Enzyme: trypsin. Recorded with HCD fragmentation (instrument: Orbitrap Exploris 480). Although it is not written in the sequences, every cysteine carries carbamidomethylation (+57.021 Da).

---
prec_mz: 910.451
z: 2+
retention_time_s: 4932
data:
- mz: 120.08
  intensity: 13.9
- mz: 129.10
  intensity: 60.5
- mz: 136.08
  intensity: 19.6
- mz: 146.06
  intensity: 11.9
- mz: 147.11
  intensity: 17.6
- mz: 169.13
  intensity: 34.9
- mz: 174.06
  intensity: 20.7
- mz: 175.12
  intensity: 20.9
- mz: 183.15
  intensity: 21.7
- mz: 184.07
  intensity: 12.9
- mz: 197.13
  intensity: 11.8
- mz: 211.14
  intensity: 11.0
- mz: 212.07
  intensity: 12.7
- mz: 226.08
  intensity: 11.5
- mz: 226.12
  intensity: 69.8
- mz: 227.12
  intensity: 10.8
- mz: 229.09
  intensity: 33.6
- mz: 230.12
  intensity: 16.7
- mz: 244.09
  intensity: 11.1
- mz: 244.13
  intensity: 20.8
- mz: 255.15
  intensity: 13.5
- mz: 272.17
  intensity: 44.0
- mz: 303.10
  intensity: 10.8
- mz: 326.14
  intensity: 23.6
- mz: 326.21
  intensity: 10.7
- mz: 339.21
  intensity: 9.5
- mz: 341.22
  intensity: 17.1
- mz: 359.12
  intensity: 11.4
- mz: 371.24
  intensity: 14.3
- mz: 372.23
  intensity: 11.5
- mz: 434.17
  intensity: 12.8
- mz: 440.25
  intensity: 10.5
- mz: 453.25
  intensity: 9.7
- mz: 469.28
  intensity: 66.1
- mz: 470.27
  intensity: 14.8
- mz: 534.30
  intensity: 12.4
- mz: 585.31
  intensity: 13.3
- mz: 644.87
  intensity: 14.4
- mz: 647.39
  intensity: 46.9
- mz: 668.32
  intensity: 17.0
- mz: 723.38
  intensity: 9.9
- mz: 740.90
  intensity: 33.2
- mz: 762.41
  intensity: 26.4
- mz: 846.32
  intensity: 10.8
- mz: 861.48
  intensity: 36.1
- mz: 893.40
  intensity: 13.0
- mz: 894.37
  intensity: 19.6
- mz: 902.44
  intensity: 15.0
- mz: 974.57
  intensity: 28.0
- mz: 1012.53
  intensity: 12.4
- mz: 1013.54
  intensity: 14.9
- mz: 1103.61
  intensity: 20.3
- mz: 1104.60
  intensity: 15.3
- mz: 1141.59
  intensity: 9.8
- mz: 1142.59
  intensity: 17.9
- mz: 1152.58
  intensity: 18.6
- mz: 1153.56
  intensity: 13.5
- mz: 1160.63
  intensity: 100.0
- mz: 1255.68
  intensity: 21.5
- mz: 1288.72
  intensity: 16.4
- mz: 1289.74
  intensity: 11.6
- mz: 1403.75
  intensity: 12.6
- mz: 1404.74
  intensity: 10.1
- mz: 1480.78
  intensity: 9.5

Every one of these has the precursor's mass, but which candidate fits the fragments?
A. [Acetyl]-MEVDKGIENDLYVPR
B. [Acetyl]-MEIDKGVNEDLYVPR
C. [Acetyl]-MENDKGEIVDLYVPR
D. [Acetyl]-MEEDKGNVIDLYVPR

C
Matching b and y ions: 8 for A, 9 for B, 15 for C and 10 for D.

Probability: 99%
Assigned peaks: 1160.63 y10; 647.39 y5; 272.17 y2; 861.48 y7; 974.57 y8; 762.41 y6; 175.12 y1; 174.06 b1; 1103.61 y9; 136.08 imm(Y); 1288.72 y11; 644.87 y11++; 371.24 y3; 255.15 y2-NH3; 1403.75 y12; 534.30 y4; 146.06 a1; 359.12 int. END; 303.10 b2